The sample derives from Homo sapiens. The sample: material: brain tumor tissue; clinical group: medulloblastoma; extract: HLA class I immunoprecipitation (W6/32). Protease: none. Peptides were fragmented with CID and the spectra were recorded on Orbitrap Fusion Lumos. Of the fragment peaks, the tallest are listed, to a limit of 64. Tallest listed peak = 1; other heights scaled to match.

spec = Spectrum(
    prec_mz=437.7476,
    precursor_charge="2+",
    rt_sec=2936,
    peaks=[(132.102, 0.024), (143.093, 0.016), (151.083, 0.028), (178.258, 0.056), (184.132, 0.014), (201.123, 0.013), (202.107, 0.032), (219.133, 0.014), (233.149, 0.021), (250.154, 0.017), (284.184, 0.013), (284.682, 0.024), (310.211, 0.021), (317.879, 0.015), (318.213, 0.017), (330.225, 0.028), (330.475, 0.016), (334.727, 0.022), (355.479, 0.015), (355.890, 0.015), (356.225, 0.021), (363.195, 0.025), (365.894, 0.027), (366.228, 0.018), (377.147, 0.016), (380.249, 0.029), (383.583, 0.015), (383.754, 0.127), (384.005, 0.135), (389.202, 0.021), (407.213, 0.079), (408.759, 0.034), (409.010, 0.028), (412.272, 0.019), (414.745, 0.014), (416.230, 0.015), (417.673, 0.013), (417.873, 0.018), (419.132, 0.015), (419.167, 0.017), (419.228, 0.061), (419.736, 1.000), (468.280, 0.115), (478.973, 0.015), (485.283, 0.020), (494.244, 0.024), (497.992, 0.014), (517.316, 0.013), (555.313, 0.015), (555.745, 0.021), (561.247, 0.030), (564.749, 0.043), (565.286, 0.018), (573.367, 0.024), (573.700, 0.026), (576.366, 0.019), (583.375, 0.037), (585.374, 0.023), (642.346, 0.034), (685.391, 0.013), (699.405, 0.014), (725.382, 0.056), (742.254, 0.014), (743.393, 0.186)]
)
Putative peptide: LPVASSSTL
Confidence: 0.99
PTMs: none
Elemental formula: C38H67N9O14
Calculated mass: 873.4807 Da
Error: -0.1 ppm
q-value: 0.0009
Organism: Homo sapiens
Measured neutral mass: 873.481 Da
Stretches of unproven order: L1-V3
Matched peaks:
| m/z | ion |
|---|---|
| 743.393 | b8 |
| 468.280 | b5 |
| 407.213 | y4 |
| 725.382 | b8-H2O |
| 642.346 | b7 |
| 494.244 | y5 |
| 132.102 | y1 |
| 233.149 | y2 |
| 389.202 | y4-H2O |
| 310.211 | b3 |
| 565.286 | y6 |
| 555.313 | b6 |